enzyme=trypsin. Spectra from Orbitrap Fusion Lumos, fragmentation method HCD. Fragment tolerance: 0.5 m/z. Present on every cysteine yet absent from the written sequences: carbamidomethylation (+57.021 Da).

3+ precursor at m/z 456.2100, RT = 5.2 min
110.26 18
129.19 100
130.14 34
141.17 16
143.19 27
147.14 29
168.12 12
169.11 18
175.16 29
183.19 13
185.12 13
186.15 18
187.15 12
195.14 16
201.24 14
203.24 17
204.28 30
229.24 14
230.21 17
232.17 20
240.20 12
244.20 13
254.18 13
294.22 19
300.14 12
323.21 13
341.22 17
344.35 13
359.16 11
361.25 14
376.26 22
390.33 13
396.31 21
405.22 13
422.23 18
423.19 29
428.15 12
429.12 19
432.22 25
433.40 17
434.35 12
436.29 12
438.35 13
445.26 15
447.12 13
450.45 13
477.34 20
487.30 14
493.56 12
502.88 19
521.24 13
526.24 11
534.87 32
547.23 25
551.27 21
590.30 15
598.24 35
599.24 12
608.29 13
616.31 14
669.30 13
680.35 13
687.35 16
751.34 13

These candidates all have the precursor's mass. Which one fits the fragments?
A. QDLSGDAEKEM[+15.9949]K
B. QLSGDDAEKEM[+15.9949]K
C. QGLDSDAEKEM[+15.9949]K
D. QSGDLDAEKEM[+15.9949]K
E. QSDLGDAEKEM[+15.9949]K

C (QGLDSDAEKEM[+15.9949]K). Count of matched b and y ions: 11 for A, 10 for B, 13 for C, 10 for D and 10 for E.

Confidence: 0.99
Fragment annotation: 147.14 = y(1) | 294.22 = y(2) | 423.19 = y(3) | 551.27 = y(4) | 680.35 = y(5) | 751.34 = y(6) | 376.26 = y(6)²⁺ | 477.34 = y(8)²⁺ | 534.87 = y(9)²⁺ | 186.15 = b(2) | 616.31 = b(6) | 687.35 = b(7) | 344.35 = b(7)²⁺ | 129.19 = y(1)-H2O | 405.22 = y(3)-H2O | 168.12 = b(2)-H2O | 169.11 = b(2)-NH3 | 598.24 = b(6)-H2O | 599.24 = b(6)-H2O isotope